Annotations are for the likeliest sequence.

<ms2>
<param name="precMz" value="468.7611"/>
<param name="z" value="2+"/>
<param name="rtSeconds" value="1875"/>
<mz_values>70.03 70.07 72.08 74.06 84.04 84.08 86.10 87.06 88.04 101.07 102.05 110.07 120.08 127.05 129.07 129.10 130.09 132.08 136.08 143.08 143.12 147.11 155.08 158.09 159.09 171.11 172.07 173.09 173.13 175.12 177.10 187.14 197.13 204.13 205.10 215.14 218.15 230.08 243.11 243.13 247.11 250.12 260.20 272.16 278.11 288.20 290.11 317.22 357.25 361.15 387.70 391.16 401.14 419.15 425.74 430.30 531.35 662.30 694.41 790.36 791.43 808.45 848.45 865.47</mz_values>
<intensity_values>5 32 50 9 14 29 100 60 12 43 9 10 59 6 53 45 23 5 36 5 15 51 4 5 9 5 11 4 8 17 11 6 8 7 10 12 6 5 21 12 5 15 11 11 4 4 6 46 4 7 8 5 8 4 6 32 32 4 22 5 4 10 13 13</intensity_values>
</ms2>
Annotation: imm(T) 74.06 | imm(K-NH3) 84.08 | imm(L/I) 86.10 | imm(N) 87.06 | a(2) 101.07 | b(2) 129.07 | y(1)-H2O 129.10 | y(1)-NH3 130.09 | imm(Y) 136.08 | int LG-CO 143.12 | y(1) 147.11 | int LG 171.11 | int GN 172.07 | int TL-CO 187.14 | int TL-H2O 197.13 | int TL 215.14 | b(3) 243.11 | int NY-CO 250.12 | y(2) 260.20 | int TLG 272.16 | int NY 278.11 | y(3) 317.22 | y(4) 430.30 | y(5) 531.35 | y(6) 694.41 | y(7)-NH3 791.43 | y(7) 808.45 | y(8)-NH3 848.45 | y(8) 865.47
Proposed sequence: AGNYTLGLK
How sure: almost certain
Elemental formula: C42H69N11O13
Calculated mass: 935.5076 Da
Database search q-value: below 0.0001
Neutral mass: 935.508 Da

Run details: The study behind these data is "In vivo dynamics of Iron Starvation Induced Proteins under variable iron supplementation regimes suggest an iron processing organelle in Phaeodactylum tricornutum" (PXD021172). Derived from Phaeodactylum tricornutum. Recorded for this sample: material: cells. Protease for the digest: trypsin. Mass spectrometer: Q Exactive Plus.